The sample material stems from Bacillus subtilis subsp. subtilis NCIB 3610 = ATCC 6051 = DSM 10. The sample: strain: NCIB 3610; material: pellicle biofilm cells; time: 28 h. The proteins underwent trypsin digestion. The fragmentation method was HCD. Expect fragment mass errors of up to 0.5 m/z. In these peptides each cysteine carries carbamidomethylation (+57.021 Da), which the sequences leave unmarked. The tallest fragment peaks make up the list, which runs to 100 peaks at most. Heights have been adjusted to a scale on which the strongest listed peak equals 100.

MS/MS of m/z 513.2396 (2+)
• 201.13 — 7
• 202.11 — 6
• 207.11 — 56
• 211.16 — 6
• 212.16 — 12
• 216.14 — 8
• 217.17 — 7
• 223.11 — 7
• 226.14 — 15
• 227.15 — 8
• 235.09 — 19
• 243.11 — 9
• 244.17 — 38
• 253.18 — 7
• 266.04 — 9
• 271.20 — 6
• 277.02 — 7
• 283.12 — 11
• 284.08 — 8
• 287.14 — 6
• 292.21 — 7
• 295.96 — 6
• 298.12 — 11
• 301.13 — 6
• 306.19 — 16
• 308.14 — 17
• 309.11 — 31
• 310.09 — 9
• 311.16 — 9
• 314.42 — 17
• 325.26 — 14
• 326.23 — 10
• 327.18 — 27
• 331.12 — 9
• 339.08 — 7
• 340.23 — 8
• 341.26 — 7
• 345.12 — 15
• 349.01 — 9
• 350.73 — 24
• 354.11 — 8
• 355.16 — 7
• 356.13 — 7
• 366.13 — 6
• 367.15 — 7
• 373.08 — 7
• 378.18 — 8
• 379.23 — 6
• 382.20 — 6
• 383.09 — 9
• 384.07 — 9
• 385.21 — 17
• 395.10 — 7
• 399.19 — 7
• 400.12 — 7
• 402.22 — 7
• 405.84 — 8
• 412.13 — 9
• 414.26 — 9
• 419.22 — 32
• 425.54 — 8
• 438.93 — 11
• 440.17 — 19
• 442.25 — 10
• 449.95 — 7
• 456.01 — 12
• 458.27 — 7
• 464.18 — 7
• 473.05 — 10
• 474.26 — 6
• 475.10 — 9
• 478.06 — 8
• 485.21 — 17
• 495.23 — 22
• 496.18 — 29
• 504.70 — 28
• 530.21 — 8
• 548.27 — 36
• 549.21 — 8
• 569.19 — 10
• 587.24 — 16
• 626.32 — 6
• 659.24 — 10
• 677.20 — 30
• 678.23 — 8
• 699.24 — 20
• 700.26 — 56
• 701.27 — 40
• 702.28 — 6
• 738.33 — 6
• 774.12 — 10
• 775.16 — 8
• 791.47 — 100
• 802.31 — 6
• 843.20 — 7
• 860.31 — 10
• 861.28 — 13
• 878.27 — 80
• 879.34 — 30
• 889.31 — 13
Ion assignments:
| m/z | ion |
|---|---|
| 306.19 | y2 |
| 419.22 | y3 |
| 548.27 | y4 |
| 677.20 | y5 |
| 791.47 | y6 |
| 878.27 | y7 |
| 235.09 | b2 |
| 349.01 | b3 |
| 402.22 | y3-17 |
| 331.12 | b3-18 |
| 207.11 | a2 |
| 549.21 | y4 13C |
| 678.23 | y5 13C |
| 879.34 | y7 13C |
Candidate: FSNEELMR
Posterior probability: 99%
Modified residues: none | Elemental formula: C43H68N12O15S | Calculated mass: 1024.4648 Da | Bond coverage: 6 of 7 | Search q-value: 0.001 | Source protein: ATP-dependent DNA helicase RecG (recG, O34942) | Residues: 241-248 | Organism: Bacillus subtilis | Measured neutral mass: 1024.465 Da | Order not fixed by the main ion series: M7-R8